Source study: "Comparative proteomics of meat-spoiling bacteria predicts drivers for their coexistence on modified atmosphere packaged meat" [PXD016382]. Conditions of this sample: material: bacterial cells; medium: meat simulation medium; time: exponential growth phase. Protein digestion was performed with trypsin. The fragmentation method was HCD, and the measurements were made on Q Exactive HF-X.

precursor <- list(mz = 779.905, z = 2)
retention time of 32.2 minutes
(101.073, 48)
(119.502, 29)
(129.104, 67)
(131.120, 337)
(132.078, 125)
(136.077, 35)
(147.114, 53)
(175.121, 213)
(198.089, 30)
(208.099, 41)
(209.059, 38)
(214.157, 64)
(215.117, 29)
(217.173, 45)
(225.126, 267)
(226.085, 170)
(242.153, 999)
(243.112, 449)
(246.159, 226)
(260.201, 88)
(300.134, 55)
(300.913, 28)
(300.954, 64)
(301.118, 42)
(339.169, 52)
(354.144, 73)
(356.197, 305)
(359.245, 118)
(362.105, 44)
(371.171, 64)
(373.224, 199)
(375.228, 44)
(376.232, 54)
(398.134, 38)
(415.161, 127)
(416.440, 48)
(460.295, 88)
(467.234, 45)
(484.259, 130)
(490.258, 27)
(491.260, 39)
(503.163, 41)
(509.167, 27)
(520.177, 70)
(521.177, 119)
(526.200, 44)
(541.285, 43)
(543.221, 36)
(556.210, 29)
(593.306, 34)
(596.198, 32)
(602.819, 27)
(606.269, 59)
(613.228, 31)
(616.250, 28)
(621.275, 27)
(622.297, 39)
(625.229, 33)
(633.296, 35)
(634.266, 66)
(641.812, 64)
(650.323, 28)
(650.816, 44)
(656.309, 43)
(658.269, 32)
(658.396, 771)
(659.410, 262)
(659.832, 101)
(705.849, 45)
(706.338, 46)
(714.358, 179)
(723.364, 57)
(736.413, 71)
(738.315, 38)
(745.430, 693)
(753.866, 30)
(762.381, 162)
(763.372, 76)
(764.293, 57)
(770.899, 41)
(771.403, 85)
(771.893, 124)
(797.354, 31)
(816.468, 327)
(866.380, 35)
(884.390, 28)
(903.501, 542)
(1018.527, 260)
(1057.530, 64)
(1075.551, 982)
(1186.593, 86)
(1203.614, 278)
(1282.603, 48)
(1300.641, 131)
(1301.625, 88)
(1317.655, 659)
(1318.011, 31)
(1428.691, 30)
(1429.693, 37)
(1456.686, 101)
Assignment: IQNQGDSASPTTLAR, probability 99%
Elemental formula: C63H107N21O25
Backbone bonds with an ion: 13 of 14
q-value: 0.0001
Measured neutral mass: 1557.795 Da
Order not shown by the fragments: P10-T11
Explained peaks: y1+ (175.12), y2+ (246.16), y3+ (359.25), y4+ (460.30), y6+ (658.40), y7+ (745.43), y8+ (816.47), y9+ (903.50), y10+ (1018.53), y11+ (1075.55), y12+ (1203.61), y13+ (1317.66), y14++ (723.36), b2+ (242.15), b3+ (356.20), b4+ (484.26), b5+ (541.29), b6+ (656.31), y12-NH3+ (1186.59), y12-H2O++ (593.31), y13-NH3+ (1300.64), y13-H2O++ (650.32), y13-NH3++ (650.82), y14-NH3+ (1428.69), y14-H2O++ (714.36), b2-NH3+ (225.13), b3-NH3+ (339.17), b4-NH3+ (467.23), b8-NH3+ (797.35), b9-NH3+ (884.39), a2+ (214.16), p-H2O++ (770.90), int QN-CO (215.12), int QN (243.11), int NQG (300.13), int QGD (301.12), int QNQ (371.17), int NQGD (415.16), immonium Q (101.07), y14-NH3+ 13C (1429.69)